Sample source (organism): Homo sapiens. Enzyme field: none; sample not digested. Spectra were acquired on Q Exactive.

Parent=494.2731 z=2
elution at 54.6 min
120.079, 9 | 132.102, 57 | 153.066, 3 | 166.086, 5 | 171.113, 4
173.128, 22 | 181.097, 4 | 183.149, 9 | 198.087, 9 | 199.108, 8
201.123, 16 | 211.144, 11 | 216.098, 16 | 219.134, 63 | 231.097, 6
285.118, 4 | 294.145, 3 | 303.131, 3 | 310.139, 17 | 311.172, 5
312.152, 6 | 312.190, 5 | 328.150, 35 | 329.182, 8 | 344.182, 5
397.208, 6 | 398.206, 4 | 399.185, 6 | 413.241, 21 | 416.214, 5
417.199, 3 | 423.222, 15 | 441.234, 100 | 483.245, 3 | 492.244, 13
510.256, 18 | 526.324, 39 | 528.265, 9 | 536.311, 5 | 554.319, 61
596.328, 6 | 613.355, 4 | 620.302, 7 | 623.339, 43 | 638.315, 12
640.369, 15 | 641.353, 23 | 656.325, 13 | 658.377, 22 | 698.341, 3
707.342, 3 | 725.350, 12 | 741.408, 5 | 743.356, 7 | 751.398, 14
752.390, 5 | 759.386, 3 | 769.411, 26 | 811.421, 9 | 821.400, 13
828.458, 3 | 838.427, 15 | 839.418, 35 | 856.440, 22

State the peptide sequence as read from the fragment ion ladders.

The 2+ precursor at m/z 494.2731 corresponds to a neutral mass of 986.532 Da.

b-ion series, N-terminus onward, starting at 1.007 (a proton):
b2 211.144: +210.137 = a gap that may be L/I + P (this step gives no order)
b3 312.190: +101.046 = T
b4 441.234: +129.044 = E
b5 554.319: +113.085 = L/I
b6 641.353: +87.034 = S
b7 769.411: +128.058 = Q
b8 856.440: +87.029 = S
Spacing between the final b ion and MH+ minus water: 113.09 = L/I

Combined: {210.137}TELSQSL. These steps give only the mass of each gap. Any L could be I.

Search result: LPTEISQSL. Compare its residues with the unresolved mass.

Gap 210.137 -> LP (210.137)
The peptide's calculated mass is 986.528 Da.

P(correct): 90%
Peak labels: 132.102 = y(1), 171.113 = int(PT-CO), 181.097 = int(PT-H2O), 183.149 = a(2), 198.087 = int(SQ-H2O), 199.108 = int(PT), 201.123 = y(2)-H2O, 211.144 = b(2), 216.098 = int(SQ), 219.134 = y(2), 231.097 = int(TE), 285.118 = int(SQS-H2O), 303.131 = int(SQS), 310.139 = int(PTE-H2O), 312.190 = b(3), 328.150 = int(PTE), 329.182 = y(3)-H2O, 344.182 = int(TEI), 413.241 = a(4), 416.214 = y(4)-H2O, 417.199 = y(4)-NH3, 423.222 = b(4)-H2O, 441.234 = b(4), 526.324 = a(5), 528.265 = int(PTEIS), 536.311 = b(5)-H2O, 554.319 = b(5), 613.355 = a(6), 623.339 = b(6)-H2O, 641.353 = b(6), 656.325 = int(PTEISQ), 751.398 = b(7)-H2O, 759.386 = y(7)-H2O, 769.411 = b(7), 838.427 = b(8)-H2O, 839.418 = b(8)-NH3, 856.440 = b(8)